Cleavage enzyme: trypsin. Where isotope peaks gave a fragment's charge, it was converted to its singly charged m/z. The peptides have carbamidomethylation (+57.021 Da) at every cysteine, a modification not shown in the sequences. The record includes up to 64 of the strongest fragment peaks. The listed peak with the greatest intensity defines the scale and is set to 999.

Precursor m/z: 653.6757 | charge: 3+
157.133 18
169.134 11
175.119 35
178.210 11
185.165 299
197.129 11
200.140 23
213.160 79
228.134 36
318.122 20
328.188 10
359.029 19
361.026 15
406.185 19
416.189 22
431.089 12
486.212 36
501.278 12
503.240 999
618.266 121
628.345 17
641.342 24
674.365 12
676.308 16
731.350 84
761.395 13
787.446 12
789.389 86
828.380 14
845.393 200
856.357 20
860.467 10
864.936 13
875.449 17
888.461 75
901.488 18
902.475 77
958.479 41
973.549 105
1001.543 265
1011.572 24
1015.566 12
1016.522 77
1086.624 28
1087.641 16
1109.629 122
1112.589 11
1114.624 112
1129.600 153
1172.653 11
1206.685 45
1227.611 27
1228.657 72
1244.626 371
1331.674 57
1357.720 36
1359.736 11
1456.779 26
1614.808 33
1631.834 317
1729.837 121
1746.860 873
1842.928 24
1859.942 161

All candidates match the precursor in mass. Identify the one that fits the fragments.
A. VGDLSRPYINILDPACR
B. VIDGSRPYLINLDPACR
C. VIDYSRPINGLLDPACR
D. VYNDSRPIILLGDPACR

Candidate B, VIDGSRPYLINLDPACR.

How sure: near certain
Marked peaks: y1 175.119, a2 185.165, int(IN-CO) 200.140, b2 213.160, int(IN) 228.134, y2-NH3 318.122, b3 328.188, y3 406.185, int(DGSR) 416.189, y4-NH3 486.212, b9²⁺ 501.278, y4 503.240, y5 618.266, b6 628.345, y6 731.350, y7 845.393, a8 860.467, y15-H2O²⁺ 864.936, b8 888.461, y8 958.479, a9 973.549, b9 1001.543, a10 1086.624, b10 1114.624, y11 1331.674, b13 1456.779, y14-NH3 1614.808, y14 1631.834, y15-NH3 1729.837, y15 1746.860, y16-NH3 1842.928, y16 1859.942